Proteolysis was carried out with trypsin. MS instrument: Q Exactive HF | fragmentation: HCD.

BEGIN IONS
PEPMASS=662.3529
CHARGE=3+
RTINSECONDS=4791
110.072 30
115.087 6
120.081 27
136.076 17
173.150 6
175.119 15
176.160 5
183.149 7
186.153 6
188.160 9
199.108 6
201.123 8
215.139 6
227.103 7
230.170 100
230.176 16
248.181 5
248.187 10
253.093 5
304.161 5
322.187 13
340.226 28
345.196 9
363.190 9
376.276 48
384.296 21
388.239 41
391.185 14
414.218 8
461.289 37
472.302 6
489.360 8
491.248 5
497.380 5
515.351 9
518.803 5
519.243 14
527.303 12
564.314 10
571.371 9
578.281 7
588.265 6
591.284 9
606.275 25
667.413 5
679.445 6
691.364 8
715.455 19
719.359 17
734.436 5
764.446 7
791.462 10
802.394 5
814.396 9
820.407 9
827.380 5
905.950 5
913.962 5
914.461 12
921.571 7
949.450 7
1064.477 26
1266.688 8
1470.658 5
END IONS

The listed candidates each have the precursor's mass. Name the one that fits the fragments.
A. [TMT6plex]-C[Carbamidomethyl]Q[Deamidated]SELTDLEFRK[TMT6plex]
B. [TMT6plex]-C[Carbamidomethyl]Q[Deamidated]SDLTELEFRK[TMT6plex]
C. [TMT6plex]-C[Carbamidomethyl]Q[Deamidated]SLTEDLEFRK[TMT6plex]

C, peptide [TMT6plex]-C[Carbamidomethyl]Q[Deamidated]SLTEDLEFRK[TMT6plex]. Count of matched b and y ions: 10 for A, 8 for B and 13 for C.

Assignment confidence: 99%
Peak annotations:
imm F 120.081
whole tag 230.170
y3++ 340.226
y1+ 376.276
y5++ 461.289
a2+ 491.248
y2-NH3+ 515.351
y6++ 518.803
b2+ 519.243
a3+ 578.281
b3-H2O+ 588.265
b3+ 606.275
y3+ 679.445
a4+ 691.364
b4+ 719.359
y4-NH3+ 791.462
b5-H2O+ 802.394
b5+ 820.407
y5+ 921.571
b6+ 949.450
b7+ 1064.477
y8+ 1266.688